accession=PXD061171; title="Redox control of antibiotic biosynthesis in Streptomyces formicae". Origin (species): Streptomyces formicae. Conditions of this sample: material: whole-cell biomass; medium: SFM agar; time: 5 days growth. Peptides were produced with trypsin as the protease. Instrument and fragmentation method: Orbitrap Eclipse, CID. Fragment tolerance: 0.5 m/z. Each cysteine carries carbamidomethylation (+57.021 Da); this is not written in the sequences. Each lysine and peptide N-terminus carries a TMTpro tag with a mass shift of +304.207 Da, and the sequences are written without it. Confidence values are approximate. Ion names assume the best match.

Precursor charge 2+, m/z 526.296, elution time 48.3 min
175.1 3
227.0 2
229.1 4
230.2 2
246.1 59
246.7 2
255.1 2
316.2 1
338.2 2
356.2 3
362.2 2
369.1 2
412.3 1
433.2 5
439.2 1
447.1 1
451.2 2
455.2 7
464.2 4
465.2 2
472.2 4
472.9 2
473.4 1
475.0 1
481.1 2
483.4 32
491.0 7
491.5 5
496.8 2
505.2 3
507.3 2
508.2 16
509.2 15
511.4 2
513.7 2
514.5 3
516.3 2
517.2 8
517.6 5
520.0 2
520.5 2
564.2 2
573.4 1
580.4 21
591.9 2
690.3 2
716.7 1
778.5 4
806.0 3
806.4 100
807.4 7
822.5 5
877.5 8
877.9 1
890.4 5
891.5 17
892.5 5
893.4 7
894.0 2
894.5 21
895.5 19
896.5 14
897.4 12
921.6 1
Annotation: y1 at 175.1, y2 at 246.1, y4 at 472.2, b2 at 433.2, b3 at 580.4, b5 at 806.4, b6 at 877.5, y2-NH3 at 229.1, y4-NH3 at 455.2, a5 at 778.5, b5 M+1 at 807.4
Putative peptide: GAFPEAR, highly likely, 95%
Modifications: only the fixed ones | Molecular formula: C41[13C]7H75N11[15N]2O13 | Calculated monoisotopic mass: 1050.5783 Da | Matched intensity: 46% | Backbone bonds with an ion: 4 of 6 | Source protein: Salicylate hydroxylase (KY5_6593c, A0A291QIS9) | Protein positions: 182-188 | Taxon: Streptomyces formicae | Order not shown by the fragments: G1-A2, P4-E5